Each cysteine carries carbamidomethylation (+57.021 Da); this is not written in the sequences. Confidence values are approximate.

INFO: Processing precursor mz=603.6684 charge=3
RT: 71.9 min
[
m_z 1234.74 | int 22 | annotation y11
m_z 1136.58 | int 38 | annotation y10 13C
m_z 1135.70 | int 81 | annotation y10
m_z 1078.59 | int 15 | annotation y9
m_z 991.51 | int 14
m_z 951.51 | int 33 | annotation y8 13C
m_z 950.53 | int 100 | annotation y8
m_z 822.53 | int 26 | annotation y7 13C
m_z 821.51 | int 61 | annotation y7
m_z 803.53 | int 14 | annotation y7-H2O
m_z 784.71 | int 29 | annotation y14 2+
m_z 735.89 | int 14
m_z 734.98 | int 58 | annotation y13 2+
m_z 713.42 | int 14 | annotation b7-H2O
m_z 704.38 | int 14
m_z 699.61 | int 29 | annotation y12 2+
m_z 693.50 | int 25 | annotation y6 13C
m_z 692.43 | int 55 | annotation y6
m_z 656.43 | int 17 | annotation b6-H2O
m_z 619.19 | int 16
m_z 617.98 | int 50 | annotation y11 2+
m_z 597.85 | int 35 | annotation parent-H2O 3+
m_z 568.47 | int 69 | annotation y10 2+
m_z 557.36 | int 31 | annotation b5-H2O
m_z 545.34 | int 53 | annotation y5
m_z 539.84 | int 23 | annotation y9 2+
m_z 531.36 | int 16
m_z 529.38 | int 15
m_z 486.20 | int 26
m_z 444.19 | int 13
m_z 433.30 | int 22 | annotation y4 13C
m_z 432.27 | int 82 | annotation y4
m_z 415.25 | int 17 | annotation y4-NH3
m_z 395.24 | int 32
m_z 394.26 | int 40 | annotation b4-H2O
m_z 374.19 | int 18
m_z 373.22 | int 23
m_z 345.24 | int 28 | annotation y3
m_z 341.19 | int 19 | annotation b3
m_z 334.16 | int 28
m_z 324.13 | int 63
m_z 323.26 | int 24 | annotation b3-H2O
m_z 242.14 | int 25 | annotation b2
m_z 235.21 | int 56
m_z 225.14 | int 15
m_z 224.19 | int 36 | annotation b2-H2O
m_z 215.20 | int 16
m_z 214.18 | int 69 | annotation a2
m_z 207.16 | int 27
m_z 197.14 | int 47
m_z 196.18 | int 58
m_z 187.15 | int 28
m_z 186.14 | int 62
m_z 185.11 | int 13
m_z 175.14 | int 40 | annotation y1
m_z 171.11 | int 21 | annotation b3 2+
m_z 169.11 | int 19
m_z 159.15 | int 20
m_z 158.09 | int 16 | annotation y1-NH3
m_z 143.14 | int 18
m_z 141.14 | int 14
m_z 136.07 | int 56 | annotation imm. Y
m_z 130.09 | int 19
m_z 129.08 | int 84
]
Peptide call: QLVAYVGKEEFLSGLR 0.99
Error: +0.1 ppm | Intensity explained: 63% | Backbone bonds with an ion: 13 of 15 | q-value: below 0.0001 | Protein: Aminopeptidase N (MSMEI_4573, I7FI17) | Position in protein: 398-413 | Organism: Mycolicibacterium smegmatis

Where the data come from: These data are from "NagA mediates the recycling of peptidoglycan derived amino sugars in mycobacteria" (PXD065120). The sample originates from Mycolicibacterium smegmatis. Sample conditions: material: whole cells; medium: Middlebrook 7H9; time: mid-exponential phase (OD600 0.8); genotype: wild type. The proteins underwent trypsin digestion. MS/MS acquired on Orbitrap Fusion. Fragment m/z values are accurate only to about 0.5.